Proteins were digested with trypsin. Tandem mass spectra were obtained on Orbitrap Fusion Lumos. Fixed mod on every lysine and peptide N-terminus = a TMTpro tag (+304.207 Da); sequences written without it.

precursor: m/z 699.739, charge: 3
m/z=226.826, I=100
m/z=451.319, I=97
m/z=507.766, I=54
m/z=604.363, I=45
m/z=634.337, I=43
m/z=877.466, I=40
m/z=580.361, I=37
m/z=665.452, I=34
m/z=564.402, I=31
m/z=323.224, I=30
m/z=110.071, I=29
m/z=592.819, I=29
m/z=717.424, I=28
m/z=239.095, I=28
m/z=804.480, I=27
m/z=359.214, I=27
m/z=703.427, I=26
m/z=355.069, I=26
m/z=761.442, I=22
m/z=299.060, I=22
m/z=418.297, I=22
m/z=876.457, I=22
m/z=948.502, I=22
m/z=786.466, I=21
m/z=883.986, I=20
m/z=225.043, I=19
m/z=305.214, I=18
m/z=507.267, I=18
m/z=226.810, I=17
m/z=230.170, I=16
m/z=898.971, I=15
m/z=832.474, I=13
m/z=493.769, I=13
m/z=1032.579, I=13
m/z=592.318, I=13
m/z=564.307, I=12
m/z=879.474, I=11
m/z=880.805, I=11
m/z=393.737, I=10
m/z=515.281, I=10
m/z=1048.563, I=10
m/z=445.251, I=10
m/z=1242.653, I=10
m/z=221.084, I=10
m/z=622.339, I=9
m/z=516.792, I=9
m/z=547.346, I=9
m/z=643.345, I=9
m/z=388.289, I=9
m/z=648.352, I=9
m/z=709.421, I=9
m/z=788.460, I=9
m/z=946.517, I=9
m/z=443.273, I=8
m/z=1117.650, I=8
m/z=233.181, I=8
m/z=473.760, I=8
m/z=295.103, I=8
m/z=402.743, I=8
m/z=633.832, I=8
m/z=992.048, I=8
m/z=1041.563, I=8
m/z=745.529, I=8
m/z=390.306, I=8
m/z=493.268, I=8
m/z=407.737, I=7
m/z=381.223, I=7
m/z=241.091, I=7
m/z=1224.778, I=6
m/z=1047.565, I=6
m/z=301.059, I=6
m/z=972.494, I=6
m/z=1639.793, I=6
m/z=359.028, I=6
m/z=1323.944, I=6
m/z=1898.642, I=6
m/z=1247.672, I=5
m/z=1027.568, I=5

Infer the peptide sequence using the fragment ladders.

The 3+ precursor at m/z 699.739 corresponds to a neutral mass of 2096.195 Da.

y-ion ladder, read starting at the C-terminus, from H2O plus a proton (19.018):
y1 451.319: +432.301 = K(+304.21)
y2 564.402: +113.083 = L/I
y3 665.452: +101.050 = T
Gap from the last y ion to MH+: 1431.75 = a gap (residues unknown)

b series, N-terminal residue first, counted from a proton (1.007):
b1 418.297: +417.290 = L/I with the terminal +304.21
b2 547.346: +129.049 = perhaps E
b4 761.442: +214.096 = possibly D + V (order not shown)
b5 832.474: +71.032 = A
b? 946.517: +114.043 = perhaps N, or G + G
b? 1047.565: +101.048 = T

Joining the ladders at b 1047.565 and y 665.452: 385.19 = a gap (residues unknown)

From these steps alone: L[gap 129.049][gap 214.096]A[gap 114.043]T[gap 385.19]TLK. Any L could be I.

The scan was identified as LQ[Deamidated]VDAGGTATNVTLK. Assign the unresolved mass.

The gap of 129.049 is Q[Deamidated], calculated 129.043.
The gap of 214.096 is VD, calculated 214.095.
The gap of 114.043 is GG, calculated 114.043.
The gap of 385.19 is ATNV, calculated 385.196.
Whole peptide: calculated 2096.197 Da, measured 2096.195.

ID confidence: confident, 99%
Peak annotations: y1 at 451.32, y3 at 665.45, y2 at 564.40, a5 at 804.48, b4 at 761.44, b1 at 418.30, intact tag at 305.21, b5 at 832.47, b2 at 547.35, b7 at 946.52, a1 at 390.31, b8 at 1047.57